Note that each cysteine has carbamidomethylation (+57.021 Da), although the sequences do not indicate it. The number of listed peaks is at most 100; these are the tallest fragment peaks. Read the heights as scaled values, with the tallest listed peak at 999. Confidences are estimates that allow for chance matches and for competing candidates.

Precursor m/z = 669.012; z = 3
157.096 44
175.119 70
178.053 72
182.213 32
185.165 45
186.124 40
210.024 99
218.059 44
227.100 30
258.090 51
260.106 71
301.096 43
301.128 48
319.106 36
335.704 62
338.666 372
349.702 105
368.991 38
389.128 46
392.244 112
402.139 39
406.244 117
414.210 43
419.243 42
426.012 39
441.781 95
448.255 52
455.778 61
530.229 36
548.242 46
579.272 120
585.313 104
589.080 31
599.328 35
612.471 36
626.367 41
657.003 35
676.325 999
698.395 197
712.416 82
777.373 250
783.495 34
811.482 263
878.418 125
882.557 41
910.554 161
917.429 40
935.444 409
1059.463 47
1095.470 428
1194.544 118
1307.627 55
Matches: {"VGKYHLLVCGTTPCMIR": "very high"}
Modified residues: only the fixed ones | Chemical formula: C87H145N25O23S3 | Calculated monoisotopic mass: 2004.0107 Da | Intensity explained: 82% | Backbone bonds with an ion: 13 of 16
Peak identities: b_2 157.096, y_1 175.119, internal GK 186.124, internal CG 218.059, internal PC 258.090, internal VC 260.106, internal CGT-H2O 301.096, internal YH 301.128, internal CGT 319.106, y_5(2+) 338.666, b_6(2+) 349.702, internal PCM 389.128, b_7(2+) 406.244, internal YHL 414.210, y_3 419.243, b_4 448.255, b_8(2+) 455.778, y_9(2+) 548.242, y_4 579.272, b_5 585.313, y_5 676.325, b_6 698.395, y_6 777.373, a_7 783.495, b_7 811.482, y_7 878.418, a_8 882.557, b_8 910.554, y_8-H2O 917.429, y_8 935.444, y_9 1095.470, y_10 1194.544, y_11 1307.627

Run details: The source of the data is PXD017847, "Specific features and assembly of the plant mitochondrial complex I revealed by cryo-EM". The specimen is from Brassica oleracea var. botrytis. What were the spectra measured on? Q Exactive.